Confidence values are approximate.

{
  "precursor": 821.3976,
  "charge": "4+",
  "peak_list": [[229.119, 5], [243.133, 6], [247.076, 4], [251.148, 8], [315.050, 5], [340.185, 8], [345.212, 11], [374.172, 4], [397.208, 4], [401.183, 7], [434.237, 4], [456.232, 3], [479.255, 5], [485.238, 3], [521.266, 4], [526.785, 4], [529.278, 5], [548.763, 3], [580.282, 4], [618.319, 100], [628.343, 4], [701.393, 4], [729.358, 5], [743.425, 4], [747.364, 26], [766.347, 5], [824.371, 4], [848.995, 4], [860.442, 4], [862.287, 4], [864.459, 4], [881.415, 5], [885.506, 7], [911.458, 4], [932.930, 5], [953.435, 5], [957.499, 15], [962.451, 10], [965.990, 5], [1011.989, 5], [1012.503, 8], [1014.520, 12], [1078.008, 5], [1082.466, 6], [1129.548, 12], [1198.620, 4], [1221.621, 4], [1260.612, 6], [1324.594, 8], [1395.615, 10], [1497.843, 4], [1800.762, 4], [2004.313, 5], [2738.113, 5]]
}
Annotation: 434.237: y4; 521.266: y5; 618.319: y6; 747.364: y7; 860.442: y8; 957.499: y9; 479.255: y9++; 1014.520: y10; 1129.548: y11; 1260.612: y12; 824.371: b8; 953.435: b9; 1082.466: b10; 1324.594: b12; 1395.615: b13; 962.451: b18++; 1011.989: b19++; 729.358: y7-H2O; 243.133: internal EL; 247.076: internal MD; 340.185: internal PLE; 397.208: internal GPLE; 401.183: internal PTMA
Call: ASSSKSEFEELEAKPTMAVMDGPLEPSSTAR (prob. 0.90)
Chemical formula: C138H224N36O52S2 | Calculated mass: 3281.5432 Da | Precursor error: +5.5 ppm | Share of listed intensity explained: 64% | Bonds covered: 15 of 30 | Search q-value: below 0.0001 | Measured neutral mass: 3281.561 Da | Order not fixed by the main ion series: A1-F8, L11-E12, K14-A18, S28-R31

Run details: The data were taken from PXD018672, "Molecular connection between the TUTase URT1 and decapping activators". Sample species: Arabidopsis thaliana. Digestion: trypsin.